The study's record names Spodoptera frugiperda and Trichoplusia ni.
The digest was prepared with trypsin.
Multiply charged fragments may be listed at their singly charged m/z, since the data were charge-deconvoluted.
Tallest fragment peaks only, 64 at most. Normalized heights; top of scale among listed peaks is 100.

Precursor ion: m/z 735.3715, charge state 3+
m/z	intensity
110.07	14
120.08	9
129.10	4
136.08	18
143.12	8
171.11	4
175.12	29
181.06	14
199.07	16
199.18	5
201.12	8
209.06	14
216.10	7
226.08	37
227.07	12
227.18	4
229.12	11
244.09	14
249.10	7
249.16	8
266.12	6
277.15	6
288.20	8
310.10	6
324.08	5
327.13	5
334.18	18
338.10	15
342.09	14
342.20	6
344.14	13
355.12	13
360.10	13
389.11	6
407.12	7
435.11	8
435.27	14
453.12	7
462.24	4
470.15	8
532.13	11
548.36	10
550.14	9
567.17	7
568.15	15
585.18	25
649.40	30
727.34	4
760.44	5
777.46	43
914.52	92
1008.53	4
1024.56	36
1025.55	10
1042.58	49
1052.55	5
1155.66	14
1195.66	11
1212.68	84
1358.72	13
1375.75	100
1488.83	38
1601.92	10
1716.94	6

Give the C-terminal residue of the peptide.
Arginine, R.

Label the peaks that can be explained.
175.12 (y1); 288.20 (y2); 435.27 (y3); 548.36 (y4); 649.40 (y5); 777.46 (y6); 914.52 (y7); 1042.58 (y8); 1155.66 (y9); 1212.68 (y10); 1375.75 (y11); 1488.83 (y12); 1601.92 (y13); 1716.94 (y14); 244.09 (b2); 760.44 (y6-NH3); 1024.56 (y8-H2O); 1025.55 (y8-NH3); 1195.66 (y10-NH3); 1358.72 (y11-NH3); 226.08 (b2-H2O); 227.07 (b2-NH3); 355.12 (b3-H2O); 470.15 (b4-H2O); 585.18 (b5-H2O); 216.10 (a2); 143.12 (internal-GI-CO); 171.11 (internal-GI); 199.18 (internal-LL-CO); 201.12 (internal-DL-CO); 227.18 (internal-LL); 229.12 (internal-DL); 249.16 (internal-LY-CO); 266.12 (internal-QH); 277.15 (internal-LY); 334.18 (internal-LYG); 342.09 (internal-EDD-H2O); 342.20 (internal-DLL); 344.14 (internal-DDL); 360.10 (internal-EDD); 462.24 (internal-YGIQ); 110.07 (Imm-H); 120.08 (Imm-F); 136.08 (Imm-Y)

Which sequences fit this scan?
1) ENEDDLLYGIQHQTLFLR (99%)

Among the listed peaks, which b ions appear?
b2.

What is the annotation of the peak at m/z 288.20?
m/z: 288.20 | Ion: y2 | Description: the last 2 residues (LR), charge 1+

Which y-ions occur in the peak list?
y1, y2, y3, y4, y5, y6, y7, y8, y9, y10, y11, y12, y13 and y14.

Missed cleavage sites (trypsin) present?
None present.